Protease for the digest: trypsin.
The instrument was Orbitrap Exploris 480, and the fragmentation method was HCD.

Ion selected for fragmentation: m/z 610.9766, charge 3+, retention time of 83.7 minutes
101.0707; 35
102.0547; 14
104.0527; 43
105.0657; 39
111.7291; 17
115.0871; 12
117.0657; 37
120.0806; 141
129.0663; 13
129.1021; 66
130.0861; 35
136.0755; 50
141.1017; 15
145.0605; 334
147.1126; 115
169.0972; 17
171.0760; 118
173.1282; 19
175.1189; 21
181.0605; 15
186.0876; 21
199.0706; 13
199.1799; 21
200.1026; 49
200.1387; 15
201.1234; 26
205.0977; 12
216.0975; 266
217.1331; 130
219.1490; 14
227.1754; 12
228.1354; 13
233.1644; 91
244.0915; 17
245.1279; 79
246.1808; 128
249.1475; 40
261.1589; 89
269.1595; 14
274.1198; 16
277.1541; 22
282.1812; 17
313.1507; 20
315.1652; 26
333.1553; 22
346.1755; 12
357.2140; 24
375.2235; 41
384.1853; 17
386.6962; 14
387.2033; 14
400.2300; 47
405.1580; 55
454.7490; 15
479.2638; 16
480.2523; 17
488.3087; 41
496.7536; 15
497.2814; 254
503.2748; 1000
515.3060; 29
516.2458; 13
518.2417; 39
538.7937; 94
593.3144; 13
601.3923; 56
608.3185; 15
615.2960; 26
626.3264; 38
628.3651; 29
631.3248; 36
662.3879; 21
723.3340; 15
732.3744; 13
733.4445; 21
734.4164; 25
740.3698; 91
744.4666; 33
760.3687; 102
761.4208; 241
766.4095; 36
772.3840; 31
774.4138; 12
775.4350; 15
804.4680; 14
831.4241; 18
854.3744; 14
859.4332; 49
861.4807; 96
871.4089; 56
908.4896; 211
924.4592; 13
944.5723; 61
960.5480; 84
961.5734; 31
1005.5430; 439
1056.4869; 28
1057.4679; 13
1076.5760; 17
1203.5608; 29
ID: SQVSLIFGQMNEPPGAR
Match confidence: very high
Chemical formula: C79H127N23O25S
Theoretical neutral mass: 1829.9094 Da
Mass error: -0.8 ppm
Cleavages seen: 10 of 16
Stretches of unproven order: S1-Q2, S4-I6, G8-Q9, P14-A16
Ions assigned: 101.07 Q immonium, 102.05 E immonium, 104.05 M immonium, 120.08 F immonium, 175.12 y1, 199.07 b2-NH3, 216.10 b2, 249.15 y5^2, 315.17 b3, 384.19 b4-H2O, 400.23 y4, 480.25 y5-NH3, 497.28 y5, 608.32 y6-H2O, 626.33 y6, 628.37 b6, 723.33 y7-NH3, 740.37 y7, 775.44 b7, 854.37 y8-NH3, 871.41 y8, 1056.49 y10, 1203.56 y11
Likely co-fragmented peptide: SGAPFC(cam)LLEVK (2+, m/z 610.82): 145.06 b2, 147.11 y1, 246.18 y2, 313.15 b4, 375.22 y3, 488.31 y4, 601.39 y5, 761.42 y6, 908.49 y7, 1005.54 y8, 1076.58 y9